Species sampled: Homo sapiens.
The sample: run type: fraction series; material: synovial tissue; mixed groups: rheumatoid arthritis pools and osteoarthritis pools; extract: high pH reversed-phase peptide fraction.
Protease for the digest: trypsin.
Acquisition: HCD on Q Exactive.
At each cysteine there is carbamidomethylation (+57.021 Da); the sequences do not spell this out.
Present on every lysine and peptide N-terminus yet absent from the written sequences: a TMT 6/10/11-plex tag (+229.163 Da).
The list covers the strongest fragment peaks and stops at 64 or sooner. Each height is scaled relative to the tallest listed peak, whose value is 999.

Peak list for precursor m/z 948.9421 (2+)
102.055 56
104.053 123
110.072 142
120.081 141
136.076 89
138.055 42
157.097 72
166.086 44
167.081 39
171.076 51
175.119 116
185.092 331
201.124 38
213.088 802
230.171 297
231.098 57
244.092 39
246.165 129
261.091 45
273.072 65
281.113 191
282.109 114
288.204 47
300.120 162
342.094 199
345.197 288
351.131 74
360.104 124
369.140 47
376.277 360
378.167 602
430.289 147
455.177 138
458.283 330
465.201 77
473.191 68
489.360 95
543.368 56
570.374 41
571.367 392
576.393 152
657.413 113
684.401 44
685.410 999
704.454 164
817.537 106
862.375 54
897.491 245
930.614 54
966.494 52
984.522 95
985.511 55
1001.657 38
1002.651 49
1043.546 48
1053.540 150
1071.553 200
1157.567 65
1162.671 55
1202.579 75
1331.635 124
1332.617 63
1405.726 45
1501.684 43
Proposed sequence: DILNPDSSMETSPDF (near certain)
PTMs: only the fixed ones
Chemical formula: C78[13C]4H126N17[15N]O31S
Mass error: +1.8 ppm
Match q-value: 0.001
Organism: Homo sapiens
Neutral mass: 1895.870 Da
Peak assignments: E immonium at 102.055; M immonium at 104.053; F immonium at 120.081; internal SP-CO at 157.097; y1 at 166.086; internal SP-H2O at 167.081; internal SP at 185.092; internal PD at 213.088; tag ion at 230.171; internal ET at 231.098; internal ME at 261.091; y2 at 281.113; internal PDS-H2O at 282.109; internal PDS at 300.120; b1 at 345.197; y3 at 378.167; a2 at 430.289; b2 at 458.283; y4 at 465.201; a3 at 543.368; b3 at 571.367; a4 at 657.413; b4 at 685.410; b6 at 897.491; b7 at 984.522; b8-H2O at 1053.540; b8 at 1071.553; b10 at 1331.635